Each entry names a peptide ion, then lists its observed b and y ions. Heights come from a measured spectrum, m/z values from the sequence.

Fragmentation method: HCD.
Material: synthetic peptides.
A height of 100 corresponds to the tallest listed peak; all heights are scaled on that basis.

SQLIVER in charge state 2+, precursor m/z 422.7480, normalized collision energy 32
175.119 42 y1
216.098 72 b2
304.162 11 y2
329.182 11 b3
403.230 39 y3
516.314 57 y4
629.398 100 y5

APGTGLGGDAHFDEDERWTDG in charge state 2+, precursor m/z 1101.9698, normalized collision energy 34
169.097 12 b2
226.119 9 b3
327.166 6 b4
634.294 23 y5
703.784 11 y11(2+)
726.342 12 b9
763.337 100 y6
825.327 7 y14(2+)
853.838 12 y15(2+)
878.364 18 y7
934.438 11 b11
938.890 11 y17(2+)
989.414 12 y18(2+)
1007.406 38 y8
1017.925 15 y19(2+)
1066.451 23 y20(2+)
1122.433 29 y9
1269.502 52 y10
1406.561 38 y11
1477.598 33 y12
1706.668 30 y15

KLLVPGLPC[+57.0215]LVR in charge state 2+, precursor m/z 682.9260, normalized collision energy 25
175.119 1 y1
242.186 4 b2
355.270 5 b3
454.339 50 b4
456.260 4 y8(2+)
505.794 1 y9(2+)
551.392 1 b5
644.355 5 y5
721.497 3 b7
814.460 3 y7
911.513 100 y8
1010.582 10 y9
1123.666 11 y10
1236.750 4 y11

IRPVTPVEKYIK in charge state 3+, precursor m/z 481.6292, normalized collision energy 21
147.113 14 y1
260.197 2 y2
270.192 11 b2
276.181 3 y4(2+)
284.184 23 b5(2+)
332.711 14 b6(2+)
340.703 3 y5(2+)
382.245 5 b7(2+)
423.260 5 y3
438.763 100 y7(2+)
446.766 3 b8(2+)
466.314 28 b4
489.287 6 y8(2+)
510.814 3 b9(2+)
551.355 9 y4
567.361 65 b5
587.348 11 y10(2+)
592.345 11 b10(2+)
648.887 18 b11(2+)
680.398 32 y5
763.482 5 b7
779.466 11 y6
876.519 28 y7
892.525 5 b8

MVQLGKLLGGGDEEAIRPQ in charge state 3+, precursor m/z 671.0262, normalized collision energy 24
147.076 11 y1
231.116 68 b2
244.129 60 y2
292.679 2 y5(2+)
357.201 2 y6(2+)
359.175 77 b3
385.733 2 b7(2+)
400.230 68 y3
421.722 5 y7(2+)
442.275 2 b8(2+)
470.786 1 b9(2+)
472.259 21 b4
479.235 1 y8(2+)
507.746 1 y9(2+)
513.314 53 y4
529.280 4 b5
536.257 3 y10(2+)
564.768 11 y11(2+)
584.352 74 y5
621.310 8 y12(2+)
649.842 15 b13(2+)
657.375 4 b6
677.852 3 y13(2+)
713.394 45 y6
714.364 27 b14(2+)
741.899 7 y14(2+)
749.882 15 b15(2+)
770.410 90 y15(2+)
806.424 5 b16(2+)
826.952 70 y16(2+)
842.437 16 y7
883.543 20 b8
884.475 36 b17(2+)
890.981 100 y17(2+)
940.515 20 y18(2+)
957.464 6 y8
997.586 2 b10
1014.485 3 y9
1054.608 2 b11
1071.506 5 y10
1128.528 15 y11
1169.635 6 b12
1241.612 3 y12
1298.677 4 b13
1354.696 2 y13
1498.757 2 b15

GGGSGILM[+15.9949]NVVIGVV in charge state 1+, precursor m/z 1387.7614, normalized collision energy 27
316.125 5 b5
429.209 7 b6
542.293 16 b7
689.329 27 b8
803.372 22 b9
902.440 100 b10
1001.508 86 b11
1114.593 86 b12
1171.614 26 b13
1270.682 51 b14

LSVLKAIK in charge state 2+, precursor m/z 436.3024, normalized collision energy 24
147.113 26 y1
201.123 49 b2
260.197 5 y2
300.192 10 b3
331.234 11 y3
336.244 46 y6(2+)
379.760 76 y7(2+)
413.276 4 b4
459.329 22 y4
541.371 2 b5
572.413 55 y5
612.408 18 b6
671.481 88 y6
725.492 18 b7
758.513 100 y7